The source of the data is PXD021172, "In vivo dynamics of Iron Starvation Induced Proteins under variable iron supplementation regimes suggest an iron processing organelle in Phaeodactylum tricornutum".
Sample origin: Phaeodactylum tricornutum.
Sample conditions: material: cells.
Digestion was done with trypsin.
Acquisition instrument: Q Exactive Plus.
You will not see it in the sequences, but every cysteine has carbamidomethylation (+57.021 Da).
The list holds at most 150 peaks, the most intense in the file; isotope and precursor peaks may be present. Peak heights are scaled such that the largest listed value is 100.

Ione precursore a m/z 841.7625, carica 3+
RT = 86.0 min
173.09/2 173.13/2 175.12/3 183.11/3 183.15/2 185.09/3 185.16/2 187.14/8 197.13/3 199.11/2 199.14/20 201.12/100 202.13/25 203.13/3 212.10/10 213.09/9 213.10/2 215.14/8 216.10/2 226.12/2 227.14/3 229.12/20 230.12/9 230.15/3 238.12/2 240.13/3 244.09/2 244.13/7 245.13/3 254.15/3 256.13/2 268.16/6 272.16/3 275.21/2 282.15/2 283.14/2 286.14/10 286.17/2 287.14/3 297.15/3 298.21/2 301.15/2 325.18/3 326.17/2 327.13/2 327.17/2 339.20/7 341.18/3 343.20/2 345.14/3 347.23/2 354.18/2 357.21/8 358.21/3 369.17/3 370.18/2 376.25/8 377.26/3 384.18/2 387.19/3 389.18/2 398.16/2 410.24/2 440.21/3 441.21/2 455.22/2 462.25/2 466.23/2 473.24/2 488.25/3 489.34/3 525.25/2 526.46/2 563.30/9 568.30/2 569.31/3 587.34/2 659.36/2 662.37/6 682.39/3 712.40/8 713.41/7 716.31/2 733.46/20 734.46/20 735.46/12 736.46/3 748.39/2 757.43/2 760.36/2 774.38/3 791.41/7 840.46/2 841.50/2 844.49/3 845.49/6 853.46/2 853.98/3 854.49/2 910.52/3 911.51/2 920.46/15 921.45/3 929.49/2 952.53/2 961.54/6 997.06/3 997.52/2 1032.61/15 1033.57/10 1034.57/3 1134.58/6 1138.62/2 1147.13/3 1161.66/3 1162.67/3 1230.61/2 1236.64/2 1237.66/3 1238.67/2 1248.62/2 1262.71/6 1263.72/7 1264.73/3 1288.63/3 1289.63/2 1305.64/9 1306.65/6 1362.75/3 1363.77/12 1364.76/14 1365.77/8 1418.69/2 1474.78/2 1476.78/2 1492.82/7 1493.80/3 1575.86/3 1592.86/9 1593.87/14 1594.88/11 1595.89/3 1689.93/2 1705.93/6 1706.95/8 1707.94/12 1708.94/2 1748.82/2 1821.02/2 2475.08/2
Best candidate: VVVTGMGITSCLGNTLEEVTDSLK [90%]
Molecular formula: C106H183N27O39S2 | From protein: Nodulation protein E (PTTT1_LOCUS35120, A0A8J9SRF5) | Precursor neutral mass: 2522.266 Da | Residues the ladder does not order: T4-I8, T9-L12, T15-L16, S22-K24
Identified fragments: {"347.23": "y3+", "462.25": "y4+", "563.30": "y5+", "662.37": "y6+", "791.41": "y7+", "920.46": "y8+", "1134.58": "y10+", "1248.62": "y11+", "1305.64": "y12+", "199.14": "b2+", "298.21": "b3+", "757.43": "b8+", "774.38": "y7-NH3+", "1230.61": "y11-H2O+", "1288.63": "y12-NH3+", "1748.82": "y16-H2O+", "569.31": "b6-H2O+", "1289.63": "y12-NH3+ M+1", "1306.65": "y12+ M+1"}